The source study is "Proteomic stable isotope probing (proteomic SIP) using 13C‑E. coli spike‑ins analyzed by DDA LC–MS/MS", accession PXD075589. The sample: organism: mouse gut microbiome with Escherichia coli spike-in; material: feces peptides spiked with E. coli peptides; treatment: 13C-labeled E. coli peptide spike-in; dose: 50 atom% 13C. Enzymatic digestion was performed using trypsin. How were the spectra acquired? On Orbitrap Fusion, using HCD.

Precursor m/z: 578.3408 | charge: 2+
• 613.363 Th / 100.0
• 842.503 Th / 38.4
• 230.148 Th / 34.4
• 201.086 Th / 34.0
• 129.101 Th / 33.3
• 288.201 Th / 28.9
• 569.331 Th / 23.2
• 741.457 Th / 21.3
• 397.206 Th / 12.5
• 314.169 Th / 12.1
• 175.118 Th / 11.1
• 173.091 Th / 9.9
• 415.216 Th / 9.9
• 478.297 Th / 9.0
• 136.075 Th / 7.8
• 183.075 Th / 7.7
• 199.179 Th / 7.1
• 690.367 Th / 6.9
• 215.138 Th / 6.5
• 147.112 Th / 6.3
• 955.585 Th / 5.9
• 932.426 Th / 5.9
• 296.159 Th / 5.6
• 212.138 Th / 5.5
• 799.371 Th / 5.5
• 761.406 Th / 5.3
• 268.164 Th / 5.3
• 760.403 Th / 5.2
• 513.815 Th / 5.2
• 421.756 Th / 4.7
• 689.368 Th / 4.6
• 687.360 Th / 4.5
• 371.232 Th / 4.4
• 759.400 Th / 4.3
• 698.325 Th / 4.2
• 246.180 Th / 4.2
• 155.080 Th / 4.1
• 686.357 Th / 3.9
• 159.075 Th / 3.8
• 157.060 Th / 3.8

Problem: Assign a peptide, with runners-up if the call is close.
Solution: EAITKPVELR (confidence 99%)

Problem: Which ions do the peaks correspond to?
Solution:
175.118: y1
288.201: y2
613.363: y5
741.457: y6
371.232: y6++
842.503: y7
421.756: y7++
955.585: y8
478.297: y8++
513.815: y9++
201.086: b2
314.169: b3
415.216: b4
183.075: b2-H2O
296.159: b3-H2O
397.206: b4-H2O
173.091: a2
569.331: precursor-H2O++
212.138: internal-TK-H2O
215.138: internal-IT
230.148: internal-TK

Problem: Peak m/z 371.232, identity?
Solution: m/z 371.232 is y6++: the last 6 residues (KPVELR), charge 2+.

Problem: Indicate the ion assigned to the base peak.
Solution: It is y5 at m/z 613.363: the last 5 residues (PVELR), charge 1+.

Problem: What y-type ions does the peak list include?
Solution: y1, y2, y5, y6, y7, y8 and y9.